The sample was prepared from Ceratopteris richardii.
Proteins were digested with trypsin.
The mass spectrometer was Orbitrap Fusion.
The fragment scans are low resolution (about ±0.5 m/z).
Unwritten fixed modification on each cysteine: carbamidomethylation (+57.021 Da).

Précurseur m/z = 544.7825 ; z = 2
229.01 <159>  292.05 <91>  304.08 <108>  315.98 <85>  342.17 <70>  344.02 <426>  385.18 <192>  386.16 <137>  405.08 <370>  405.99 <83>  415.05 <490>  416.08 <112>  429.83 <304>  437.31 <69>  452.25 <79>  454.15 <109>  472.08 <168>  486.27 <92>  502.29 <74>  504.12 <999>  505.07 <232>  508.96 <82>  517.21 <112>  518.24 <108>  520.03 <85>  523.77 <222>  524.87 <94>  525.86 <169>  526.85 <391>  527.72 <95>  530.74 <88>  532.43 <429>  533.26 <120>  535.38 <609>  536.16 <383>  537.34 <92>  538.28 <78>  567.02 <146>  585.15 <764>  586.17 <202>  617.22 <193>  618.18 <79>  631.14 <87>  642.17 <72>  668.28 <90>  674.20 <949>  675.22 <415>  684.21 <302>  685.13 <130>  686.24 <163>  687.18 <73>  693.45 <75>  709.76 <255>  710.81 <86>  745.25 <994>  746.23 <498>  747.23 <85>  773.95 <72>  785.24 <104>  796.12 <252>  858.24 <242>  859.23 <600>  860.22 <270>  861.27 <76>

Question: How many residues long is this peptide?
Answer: 10 residues.

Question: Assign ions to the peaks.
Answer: y4 504.12; y7 745.25; y6 674.20; b6 585.15; prec-H2O++ 535.38; y7 M+1 746.23; b4 415.05; b3 344.02; y6 M+1 675.22; y3 405.08; y8++ 429.83; b7 684.21; y8 858.24; y4 M+1 505.07; b6 M+1 586.17; y5 617.22; b5 472.08; b7 M+1 685.13; b4 M+1 416.08; b5-H2O 454.15; y2 304.08; b8 785.24; a3 315.98; y3 M+1 405.99; y5 M+1 618.18

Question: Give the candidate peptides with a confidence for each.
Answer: DDIAGIVTER
Confidence: 99%
Runners-up: none in contention

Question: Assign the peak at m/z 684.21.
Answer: At m/z 684.21: b7, corresponding to the first 7 residues (DDIAGIV), charge 1+.

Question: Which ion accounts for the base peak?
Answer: m/z: 504.12 | Ion: y4 | Description: the last 4 residues (VTER), charge 1+

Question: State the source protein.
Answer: CBS domain-containing protein (KP509_04G044300, A0A8T2UWG9), residues 102 to 111.

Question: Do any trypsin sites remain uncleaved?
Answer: No missed cleavages.